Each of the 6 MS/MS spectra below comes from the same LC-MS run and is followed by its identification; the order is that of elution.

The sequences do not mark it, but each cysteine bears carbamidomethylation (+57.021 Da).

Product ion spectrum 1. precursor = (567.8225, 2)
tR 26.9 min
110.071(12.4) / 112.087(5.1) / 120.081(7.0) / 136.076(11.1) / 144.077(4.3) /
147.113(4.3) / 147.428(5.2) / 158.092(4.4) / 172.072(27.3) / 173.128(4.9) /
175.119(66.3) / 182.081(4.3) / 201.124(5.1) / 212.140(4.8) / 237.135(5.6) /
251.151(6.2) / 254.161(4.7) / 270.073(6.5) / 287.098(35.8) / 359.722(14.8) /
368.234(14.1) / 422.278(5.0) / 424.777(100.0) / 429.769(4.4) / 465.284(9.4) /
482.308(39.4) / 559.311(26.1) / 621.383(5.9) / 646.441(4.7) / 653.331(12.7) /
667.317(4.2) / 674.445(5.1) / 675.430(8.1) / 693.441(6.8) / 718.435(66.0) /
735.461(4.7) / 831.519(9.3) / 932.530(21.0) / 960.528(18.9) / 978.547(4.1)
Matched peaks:
y1+	175.12
y4+	482.31
y6+	735.46
y6++	368.23
y7++	424.78
b2+	172.07
b3+	287.10
b6+	653.33
b9+	960.53
y1-NH3+	158.09
y4-NH3+	465.28
y5-NH3+	621.38
y6-NH3+	718.44
y6-NH3++	359.72
y7-NH3+	831.52
b3-NH3+	270.07
a2+	144.08
a9+	932.53
prec-NH3++	559.31
internal PR	254.16
imm. R-NH3	112.09
First choice: NGDLPRPPLR - near certain
Modified residues: none | Share of listed intensity explained: 81%

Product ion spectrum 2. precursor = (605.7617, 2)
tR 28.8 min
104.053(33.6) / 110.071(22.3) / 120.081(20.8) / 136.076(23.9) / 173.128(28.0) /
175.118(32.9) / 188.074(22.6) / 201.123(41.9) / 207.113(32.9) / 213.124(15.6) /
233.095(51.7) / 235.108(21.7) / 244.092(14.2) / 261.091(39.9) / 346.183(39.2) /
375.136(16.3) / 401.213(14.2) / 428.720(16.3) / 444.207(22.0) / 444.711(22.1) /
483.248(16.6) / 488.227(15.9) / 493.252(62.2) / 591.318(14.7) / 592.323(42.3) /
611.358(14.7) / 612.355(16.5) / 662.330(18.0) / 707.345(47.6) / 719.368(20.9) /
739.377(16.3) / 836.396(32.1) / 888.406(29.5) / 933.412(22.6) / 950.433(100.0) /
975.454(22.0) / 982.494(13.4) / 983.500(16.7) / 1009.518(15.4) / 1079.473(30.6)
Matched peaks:
y1+	175.12
y3+	346.18
y4+	493.25
y5+	592.32
y6+	707.35
y7+	836.40
y8+	950.43
y9+	1079.47
b2+	261.09
b3+	375.14
y8-NH3+	933.41
a2+	233.10
internal EN	244.09
imm. M	104.05
imm. F	120.08
First choice: MENEDVFGNR - near certain
Modified residues: none | Share of listed intensity explained: 53%

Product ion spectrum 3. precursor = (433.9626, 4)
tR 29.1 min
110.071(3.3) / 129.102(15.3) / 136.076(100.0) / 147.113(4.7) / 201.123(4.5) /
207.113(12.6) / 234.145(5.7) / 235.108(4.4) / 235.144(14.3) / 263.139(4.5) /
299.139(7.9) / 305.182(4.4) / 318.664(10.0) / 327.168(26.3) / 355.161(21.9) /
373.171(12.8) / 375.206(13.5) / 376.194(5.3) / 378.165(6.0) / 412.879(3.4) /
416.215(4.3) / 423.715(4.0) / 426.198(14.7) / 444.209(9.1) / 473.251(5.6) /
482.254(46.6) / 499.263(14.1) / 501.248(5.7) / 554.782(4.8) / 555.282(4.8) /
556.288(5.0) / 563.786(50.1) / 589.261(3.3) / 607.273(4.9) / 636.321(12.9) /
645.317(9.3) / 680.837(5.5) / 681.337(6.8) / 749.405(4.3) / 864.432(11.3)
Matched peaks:
y1+	147.11
y2+	234.15
y3+	305.18
y5+	499.26
y6+	636.32
y6++	318.66
y7+	749.41
y7++	375.21
y8+	864.43
y9++	482.25
y10++	563.79
y10+++	376.19
y11++	645.32
y12++	680.84
b4+	373.17
b5+	444.21
b6+	607.27
y1-H2O+	129.10
y8-H2O++	423.72
y9-H2O++	473.25
y10-H2O++	554.78
b4-H2O+	355.16
b5-H2O+	426.20
b6-H2O+	589.26
a5+	416.22
internal AY-CO	207.11
internal AY	235.11
internal YV-CO	235.14
internal YV	263.14
internal YVD	378.17
imm. H	110.07
imm. Y	136.08
y10-H2O++ iso1	555.28
y12++ iso1	681.34
First choice: ESGVAYYVDLHGHASK - near certain
Modified residues: none | Share of listed intensity explained: 90%

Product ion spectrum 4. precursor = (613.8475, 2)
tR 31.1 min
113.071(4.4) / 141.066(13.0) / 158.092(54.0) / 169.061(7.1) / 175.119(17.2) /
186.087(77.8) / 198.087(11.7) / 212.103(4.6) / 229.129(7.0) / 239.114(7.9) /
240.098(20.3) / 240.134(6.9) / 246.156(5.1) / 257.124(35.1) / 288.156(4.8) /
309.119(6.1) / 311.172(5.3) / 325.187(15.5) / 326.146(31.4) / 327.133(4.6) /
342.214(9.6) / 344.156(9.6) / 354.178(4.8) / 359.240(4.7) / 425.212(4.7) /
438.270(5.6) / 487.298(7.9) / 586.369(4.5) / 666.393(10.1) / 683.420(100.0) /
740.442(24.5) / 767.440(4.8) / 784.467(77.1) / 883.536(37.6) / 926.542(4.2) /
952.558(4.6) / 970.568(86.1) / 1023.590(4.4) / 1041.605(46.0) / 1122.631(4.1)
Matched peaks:
y1+	175.12
y2+	246.16
y3+	359.24
y4+	487.30
y5+	586.37
y6+	683.42
y6++	342.21
y7+	784.47
y8+	883.54
y9+	970.57
y10+	1041.61
b2+	186.09
b3+	257.12
b4+	344.16
y6-NH3+	666.39
y7-NH3+	767.44
y9-H2O+	952.56
y10-H2O+	1023.59
b2-NH3+	169.06
b3-H2O+	239.11
b3-NH3+	240.10
b4-H2O+	326.15
b4-NH3+	327.13
b5-H2O+	425.21
a2+	158.09
a3+	229.13
internal SVT	288.16
internal PVQ	325.19
internal PVQL	438.27
First choice: NAASVTPVQLAR - near certain
Modified residues: none | Share of listed intensity explained: 89%

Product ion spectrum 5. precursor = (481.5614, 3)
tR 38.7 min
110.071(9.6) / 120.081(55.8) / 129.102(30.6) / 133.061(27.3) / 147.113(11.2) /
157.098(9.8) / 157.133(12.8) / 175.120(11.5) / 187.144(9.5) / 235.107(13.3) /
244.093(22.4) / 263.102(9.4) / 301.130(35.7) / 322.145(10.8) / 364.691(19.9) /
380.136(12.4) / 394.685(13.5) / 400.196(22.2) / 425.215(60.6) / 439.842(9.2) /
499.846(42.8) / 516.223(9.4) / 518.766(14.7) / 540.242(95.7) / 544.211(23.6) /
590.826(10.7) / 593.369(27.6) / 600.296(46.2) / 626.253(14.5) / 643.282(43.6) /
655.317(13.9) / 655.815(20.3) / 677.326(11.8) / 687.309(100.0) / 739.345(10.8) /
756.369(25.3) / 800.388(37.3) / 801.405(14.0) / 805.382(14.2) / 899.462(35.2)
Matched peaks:
y1+	175.12
y3+	425.22
y4+	540.24
y5+	687.31
y6+	800.39
y7+	899.46
y8++	518.77
y9++	600.30
b2+	244.09
b4+	544.21
b5+	643.28
b5++	322.15
b6+	756.37
y10-H2O++	655.32
y10-NH3++	655.82
b5-NH3+	626.25
b6-NH3+	739.35
a4+	516.22
internal FD-CO	235.11
internal FD	263.10
internal YH	301.13
internal YHV	400.20
imm. H	110.07
imm. F	120.08
First choice: DQYHVLFDSYR - near certain
Modified residues: none | Share of listed intensity explained: 73%

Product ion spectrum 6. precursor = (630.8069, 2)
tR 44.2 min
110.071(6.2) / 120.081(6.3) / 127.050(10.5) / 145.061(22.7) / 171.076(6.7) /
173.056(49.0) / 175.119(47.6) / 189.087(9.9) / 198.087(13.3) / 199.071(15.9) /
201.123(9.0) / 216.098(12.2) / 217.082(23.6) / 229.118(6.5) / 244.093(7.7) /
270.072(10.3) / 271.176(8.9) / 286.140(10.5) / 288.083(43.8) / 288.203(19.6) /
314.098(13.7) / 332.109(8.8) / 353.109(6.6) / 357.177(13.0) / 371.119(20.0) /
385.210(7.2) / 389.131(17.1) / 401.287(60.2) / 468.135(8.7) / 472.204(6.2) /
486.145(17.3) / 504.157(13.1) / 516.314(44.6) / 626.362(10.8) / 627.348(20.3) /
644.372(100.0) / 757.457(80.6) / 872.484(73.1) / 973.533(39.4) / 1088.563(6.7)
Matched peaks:
y1+	175.12
y2+	288.20
y3+	401.29
y4+	516.31
y5+	644.37
y6+	757.46
y7+	872.48
y8+	973.53
y9+	1088.56
b2+	173.06
b3+	288.08
b4+	389.13
b5+	504.16
y2-NH3+	271.18
y5-H2O+	626.36
y5-NH3+	627.35
b3-H2O+	270.07
b4-H2O+	371.12
b5-H2O+	486.15
a2+	145.06
internal DT-CO	189.09
internal DT-H2O	199.07
internal DI-CO	201.12
internal QD-CO	216.10
internal DT	217.08
internal DI	229.12
internal QD	244.09
internal DTD-H2O	314.10
internal DTD	332.11
internal DIQ	357.18
internal DIQD	472.20
First choice: DGDTDIQDLLR - near certain
Modified residues: none | Share of listed intensity explained: 92%

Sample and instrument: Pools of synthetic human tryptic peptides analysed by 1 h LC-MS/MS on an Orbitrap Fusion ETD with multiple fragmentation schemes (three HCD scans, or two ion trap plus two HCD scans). Sample details: run type: standard. How were the ions fragmented? By HCD. The peptides are synthetic standards.